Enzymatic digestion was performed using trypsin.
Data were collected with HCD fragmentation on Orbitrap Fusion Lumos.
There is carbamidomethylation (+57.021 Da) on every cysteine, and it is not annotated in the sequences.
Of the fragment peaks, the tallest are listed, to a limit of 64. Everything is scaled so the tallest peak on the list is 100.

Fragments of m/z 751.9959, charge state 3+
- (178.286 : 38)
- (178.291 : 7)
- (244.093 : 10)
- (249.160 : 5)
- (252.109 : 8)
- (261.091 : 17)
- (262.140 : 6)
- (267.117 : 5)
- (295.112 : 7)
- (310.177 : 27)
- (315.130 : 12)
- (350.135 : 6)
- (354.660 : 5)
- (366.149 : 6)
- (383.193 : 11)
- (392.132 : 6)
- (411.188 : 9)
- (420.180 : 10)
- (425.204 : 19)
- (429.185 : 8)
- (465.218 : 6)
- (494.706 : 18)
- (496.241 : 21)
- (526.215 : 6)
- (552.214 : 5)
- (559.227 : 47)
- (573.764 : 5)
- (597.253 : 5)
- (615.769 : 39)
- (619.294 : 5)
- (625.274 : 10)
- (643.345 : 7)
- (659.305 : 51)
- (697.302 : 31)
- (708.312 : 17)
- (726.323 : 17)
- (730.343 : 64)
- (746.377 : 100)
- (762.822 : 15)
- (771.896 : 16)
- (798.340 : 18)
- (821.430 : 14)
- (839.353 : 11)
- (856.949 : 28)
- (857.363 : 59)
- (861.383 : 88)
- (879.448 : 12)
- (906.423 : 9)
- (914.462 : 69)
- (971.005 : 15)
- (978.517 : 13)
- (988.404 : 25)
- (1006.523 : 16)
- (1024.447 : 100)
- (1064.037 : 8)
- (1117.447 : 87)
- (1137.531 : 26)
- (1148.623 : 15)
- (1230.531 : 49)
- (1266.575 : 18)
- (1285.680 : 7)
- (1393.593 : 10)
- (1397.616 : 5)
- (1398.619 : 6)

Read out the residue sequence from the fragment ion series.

Precursor (3+) at m/z 751.9959: neutral mass 2252.966 Da.

The y ions, taken from the C-terminus, build up from water plus a proton (19.018):
y2 310.177: +291.159 = perhaps K + Y (order unknown)
y3 425.204: +115.027 = D
y4 496.241: +71.037 = A
y5 659.305: +163.064 = Y
y6 730.343: +71.038 = A
y7 861.383: +131.040 = M
y8 1024.447: +163.064 = Y
y9 1137.531: +113.084 = L/I
y10 1266.575: +129.044 = E
y11 1397.616: +131.041 = M
Going from the last y ion to the whole peptide (MH+): 856.36 = an unassigned stretch

b series | from N-terminus | start H+ (1.007):
b2 252.109: +251.102 = perhaps H + N (order unknown)
b ion 625.274: +373.165 = an unassigned stretch
b ion 726.323: +101.049 = T
b ion 857.363: +131.040 = M
b ion 988.404: +131.041 = M
b ion 1117.447: +129.043 = E
b ion 1230.531: +113.084 = L/I
b ion 1393.593: +163.062 = Y

That gives [gap 251.102][gap 373.165]TMMELYMAYAD[gap 291.159]; these steps do not settle the rest. Each L may be isoleucine.

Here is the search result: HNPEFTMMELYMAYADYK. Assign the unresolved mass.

- HN: calculated 251.102, observed 251.102
- PEF: calculated 373.164, observed 373.165
- YK: calculated 291.158, observed 291.159
The peptide's calculated mass is 2252.958 Da.

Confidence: firm, 99%
Peak identities: {"y8+": 1024.447, "y7+": 861.383, "b9+": 1117.447, "y6+": 730.343, "b7+": 857.363, "y5+": 659.305, "b10+": 1230.531, "b9++": 559.227, "b10++": 615.769, "b11++": 697.302, "y2+": 310.177, "y9+": 1137.531, "b8+": 988.404, "y4+": 496.241, "y3+": 425.204, "b8++": 494.706, "b13++": 798.340, "y10+": 1266.575, "b6+": 726.323, "b6-H2O+": 708.312, "internal ME": 261.091, "b12++": 762.822, "b7-H2O+": 839.353, "b11+": 1393.593, "b7-H2O++": 420.180, "b5+": 625.274, "b7++": 429.185, "b2+": 252.109, "internal YM": 295.112, "internal YAD": 350.135, "internal YMA": 366.149, "y11+ M+1": 1398.619, "internal MME": 392.132, "internal YM-CO": 267.117, "b6-H2O++": 354.660, "y11+": 1397.616}
Likely co-fragmented peptide: QDAIDAVEQHGIVFIDEIDK [z=3] - b2+ 244.093, y2+ 262.140, b3+ 315.130, y5+ 619.294, y7+ 879.448, y8+ 978.517, y10+ 1148.623, y11+ 1285.680